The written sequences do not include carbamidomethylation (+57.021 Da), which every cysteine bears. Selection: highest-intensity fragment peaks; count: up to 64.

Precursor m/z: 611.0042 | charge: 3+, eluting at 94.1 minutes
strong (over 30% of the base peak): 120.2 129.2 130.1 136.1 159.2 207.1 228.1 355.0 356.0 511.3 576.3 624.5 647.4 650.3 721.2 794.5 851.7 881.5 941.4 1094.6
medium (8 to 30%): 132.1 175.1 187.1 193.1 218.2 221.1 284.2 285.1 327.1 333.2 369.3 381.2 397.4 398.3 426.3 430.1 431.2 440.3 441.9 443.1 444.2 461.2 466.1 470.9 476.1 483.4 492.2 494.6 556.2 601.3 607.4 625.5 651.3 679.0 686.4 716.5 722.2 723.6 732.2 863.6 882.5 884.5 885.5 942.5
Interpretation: LNVALIIGGVSFADQDAK
ID confidence: confident
Mods: none; Elemental formula: C82H135N21O26; Theoretical neutral mass: 1829.9887 Da; Intensity explained: 43%; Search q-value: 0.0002; Precursor neutral mass: 1829.991 Da; Stretches of unproven order: L1-N2, V3-A4, A17-K18
Marked peaks: y2 (218.2) | y3 (333.2) | y4 (461.2) | y5 (576.3) | y6 (647.4) | y7 (794.5) | y8 (881.5) | y11 (1094.6) | b2 (228.1) | b4 (398.3) | b5 (511.3) | b6 (624.5) | b9 (851.7) | b9²⁺ (426.3) | b10²⁺ (476.1) | y1-H2O (129.2) | b4-NH3 (381.2) | b6-NH3 (607.4) | a5 (483.4) | imm. F (120.2) | b6 M+1 (625.5) | y8 M+1 (882.5)

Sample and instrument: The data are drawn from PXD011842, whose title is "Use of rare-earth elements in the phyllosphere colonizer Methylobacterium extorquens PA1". The material is from Methylorubrum extorquens PA1. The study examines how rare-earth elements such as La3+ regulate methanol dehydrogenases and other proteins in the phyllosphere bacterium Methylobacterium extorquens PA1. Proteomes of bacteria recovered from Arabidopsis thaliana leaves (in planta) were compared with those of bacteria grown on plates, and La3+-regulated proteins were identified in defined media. The sample: strain: PA1; material: bacterial cells. Enzymatic digestion was performed using trypsin. The mass spectrometer used was Orbitrap Fusion, with HCD as the fragmentation method. Expect fragment mass errors of up to 0.5 m/z.